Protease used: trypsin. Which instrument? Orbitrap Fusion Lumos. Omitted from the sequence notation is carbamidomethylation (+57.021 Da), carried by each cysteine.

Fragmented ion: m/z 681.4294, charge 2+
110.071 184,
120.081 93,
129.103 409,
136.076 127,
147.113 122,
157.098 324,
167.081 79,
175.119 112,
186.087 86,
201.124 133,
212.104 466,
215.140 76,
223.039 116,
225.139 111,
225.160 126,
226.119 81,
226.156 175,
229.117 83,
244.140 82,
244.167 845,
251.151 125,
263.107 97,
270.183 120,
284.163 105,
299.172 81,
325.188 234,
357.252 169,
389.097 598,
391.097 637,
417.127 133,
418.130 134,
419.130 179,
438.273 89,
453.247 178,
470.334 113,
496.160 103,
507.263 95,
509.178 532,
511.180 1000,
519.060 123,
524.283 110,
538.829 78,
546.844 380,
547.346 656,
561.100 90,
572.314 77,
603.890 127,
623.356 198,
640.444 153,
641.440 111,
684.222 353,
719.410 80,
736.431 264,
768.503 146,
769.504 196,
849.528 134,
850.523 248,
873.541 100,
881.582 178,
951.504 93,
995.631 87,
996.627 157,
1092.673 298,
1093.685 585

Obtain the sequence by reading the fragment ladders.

Precursor m/z 681.4294 at 2+ works out to 1360.844 Da neutral mass.

y series (read from the C-terminus; start 19.018, water plus a proton):
y1 147.113: +128.095 = K
y2 244.167: +97.054 = P
y3 357.252: +113.085 = L/I
y4 470.334: +113.082 = L/I
y6 640.444: +170.110 = a gap that fits A + V, or G + L/I (order open)
y7 768.503: +128.059 = Q
y8 881.582: +113.079 = L/I
y9 995.631: +114.049 = N
y10 1092.673: +97.042 = P
From the last y ion to the intact peptide (MH+): 269.18 = a gap that fits L/I + R (order open)

Here is the b series, read from the N-terminus and starting from a proton (1.007):
b(n) 157.098: +156.091 = a gap that fits R, or G + V (order open)
b(n) 270.183: +113.085 = L/I

These steps get as far as <156.091>LPNLQ<170.110>LLPK, leaving the gaps open. L = Leu or Ile.

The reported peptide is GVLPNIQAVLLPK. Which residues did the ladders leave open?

156.091 = GV (calculated 156.090)
170.110 = AV (calculated 170.106)
Whole peptide: calculated 1360.844 Da, measured 1360.844.

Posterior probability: 99%
Fragment matches:
129.10 → a2
147.11 → y1
157.10 → b2
226.16 → y2-H2O
244.17 → y2
270.18 → b3
299.17 → int QAV
325.19 → int LPN
357.25 → y3
438.27 → int LPNI
453.25 → int PNIQ
470.33 → y4
524.28 → int PNIQA
546.84 → y10 2+
623.36 → int PNIQAV
640.44 → y6
768.50 → y7
881.58 → y8
995.63 → y9
1092.67 → y10